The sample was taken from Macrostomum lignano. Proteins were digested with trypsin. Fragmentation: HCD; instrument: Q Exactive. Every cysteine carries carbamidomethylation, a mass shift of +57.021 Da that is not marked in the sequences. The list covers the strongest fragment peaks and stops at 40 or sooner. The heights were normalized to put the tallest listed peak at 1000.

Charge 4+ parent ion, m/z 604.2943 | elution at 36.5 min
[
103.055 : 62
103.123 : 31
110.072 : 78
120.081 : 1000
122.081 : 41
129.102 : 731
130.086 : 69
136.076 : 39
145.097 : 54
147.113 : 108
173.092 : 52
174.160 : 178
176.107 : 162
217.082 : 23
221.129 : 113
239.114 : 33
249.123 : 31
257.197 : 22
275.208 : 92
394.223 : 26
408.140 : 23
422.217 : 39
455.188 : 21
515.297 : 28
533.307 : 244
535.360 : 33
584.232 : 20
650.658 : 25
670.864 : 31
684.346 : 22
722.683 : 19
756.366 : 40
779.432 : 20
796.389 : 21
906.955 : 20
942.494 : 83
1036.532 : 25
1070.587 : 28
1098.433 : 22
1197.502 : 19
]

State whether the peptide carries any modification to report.
No modification to report.

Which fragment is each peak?
imm(F) 120.081
y1-H2O 129.102
a2 221.129
y1 147.113
y2 275.208
y7 942.494
imm(H) 110.072
y1-NH3 130.086
y19+++ 756.366
imm(Y) 136.076
y4 535.360
int. TH 239.114
b2 249.123
y11++ 670.864
y8 1070.587
y16+++ 650.658
int. YED 408.140
int. TD 217.082
y17+++ 684.346
y2-H2O 257.197
int. TDTH 455.188
y6 779.432
y15++ 906.955
y18+++ 722.683

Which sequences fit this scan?
FTDTHEDLDGNVKYEDFIKK
Certainty: confident